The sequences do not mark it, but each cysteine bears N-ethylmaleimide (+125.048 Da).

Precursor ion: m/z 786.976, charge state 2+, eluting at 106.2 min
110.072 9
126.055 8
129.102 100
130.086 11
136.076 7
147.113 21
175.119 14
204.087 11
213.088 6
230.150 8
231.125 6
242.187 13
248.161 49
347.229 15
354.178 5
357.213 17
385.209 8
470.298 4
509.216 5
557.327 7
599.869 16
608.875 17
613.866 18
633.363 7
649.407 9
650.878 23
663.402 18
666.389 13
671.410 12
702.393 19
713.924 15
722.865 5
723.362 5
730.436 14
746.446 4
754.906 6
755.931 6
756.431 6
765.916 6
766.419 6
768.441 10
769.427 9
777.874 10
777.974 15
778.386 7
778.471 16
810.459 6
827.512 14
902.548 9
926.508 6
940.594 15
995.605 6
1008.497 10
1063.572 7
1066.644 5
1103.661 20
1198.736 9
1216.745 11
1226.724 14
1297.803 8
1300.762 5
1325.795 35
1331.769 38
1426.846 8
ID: LKDLYIRPNIVTK
Posterior probability: 99%
PTMs: none
Formula: C73H125N19O19
Calculated monoisotopic mass: 1571.9399 Da
Matched intensity: 71%
Bonds covered: 11 of 12
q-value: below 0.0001
From protein: FACT complex subunit spt16 (dre4, Q8IRG6)
Position in protein: 668-680
Organism: Drosophila melanogaster
Observed mass: 1571.937 Da
Order not fixed by the main ion series: P8-N9
Interpreted peaks:
  129.102 y1-H2O+
  130.086 y1-NH3+
  136.076 imm. Y
  147.113 y1+
  230.150 y2-H2O+
  242.187 b2+
  248.161 y2+
  347.229 y3+
  357.213 b3+
  470.298 b4+
  557.327 b9++
  599.869 y10-H2O++
  608.875 y10++
  613.866 b10++
  633.363 b5+
  663.402 b11++
  666.389 y11++
  671.410 y6+
  713.924 b12++
  730.436 y12++
  746.446 b6+
  777.974 parent-H2O++
  778.471 parent-NH3++
  827.512 y7+
  902.548 b7+
  940.594 y8+
  1103.661 y9+
  1198.736 y10-H2O+
  1216.745 y10+
  1226.724 b10+
  1297.803 a11+
  1325.795 b11+
  1331.769 y11+
  1426.846 b12+

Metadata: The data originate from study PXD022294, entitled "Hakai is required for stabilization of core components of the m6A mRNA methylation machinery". Organism of origin: Drosophila melanogaster. Sample details: strain: S2R+; material: cells; genotype: control knockdown (lacZ dsRNA). Peptides were generated by digestion with trypsin. Fragmentation: HCD; instrument: Q Exactive Plus.